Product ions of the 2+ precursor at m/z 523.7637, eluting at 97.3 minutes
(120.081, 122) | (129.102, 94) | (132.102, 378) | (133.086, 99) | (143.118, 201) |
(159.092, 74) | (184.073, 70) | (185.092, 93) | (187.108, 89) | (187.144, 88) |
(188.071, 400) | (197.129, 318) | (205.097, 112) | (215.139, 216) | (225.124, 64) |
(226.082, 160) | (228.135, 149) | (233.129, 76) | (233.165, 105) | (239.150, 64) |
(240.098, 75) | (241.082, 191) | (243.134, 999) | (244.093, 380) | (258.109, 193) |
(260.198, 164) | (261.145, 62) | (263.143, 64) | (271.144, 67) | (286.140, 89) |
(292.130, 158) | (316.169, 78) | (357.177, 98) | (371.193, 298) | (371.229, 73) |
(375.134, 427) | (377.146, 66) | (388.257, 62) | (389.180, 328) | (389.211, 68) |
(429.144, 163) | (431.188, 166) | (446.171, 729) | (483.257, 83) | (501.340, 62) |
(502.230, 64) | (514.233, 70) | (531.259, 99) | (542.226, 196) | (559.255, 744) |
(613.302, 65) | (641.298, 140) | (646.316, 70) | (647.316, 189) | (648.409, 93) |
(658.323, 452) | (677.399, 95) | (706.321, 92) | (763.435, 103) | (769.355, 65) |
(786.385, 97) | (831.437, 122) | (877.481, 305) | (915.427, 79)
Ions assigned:
ion	m/z
y1+ +L	132.102
y2+ +E	261.145
b2+ +NE	244.093
b3+ +M	375.134
b4+ +A	446.171
b5+ +L	559.255
b6+ +V	658.323
b7+ +Q	786.385
b8+ +E	915.427
y2-H2O+	243.134
y3-H2O+	371.193
b2-H2O+	226.082
b4-NH3+	429.144
b5-NH3+	542.226
b6-NH3+	641.298
b7-NH3+	769.355
a5+	531.259
int. VQ	228.135
int. QE-H2O	240.098
int. QE	258.109
int. MAL	316.169
int. VQE	357.177
ID: NEMALVQEL 0.99
Chemical formula: C44H75N11O16S
Calculated mass: 1045.5114 Da
Precursor error: +1.4 ppm
Matched intensity: 54%
Bonds covered: 7 of 8
Order not fixed by the main ion series: N1-E2

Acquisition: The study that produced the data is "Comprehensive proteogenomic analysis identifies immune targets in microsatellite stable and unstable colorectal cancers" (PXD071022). organism=Homo sapiens. Recorded for this sample: material: primary tumor tissue (large intestine); clinical group: colorectal adenocarcinoma; extract: HLA class I peptides (W6/32 immunoprecipitation). Digestion protocol: none (no protease). Instrument | Orbitrap Ascend.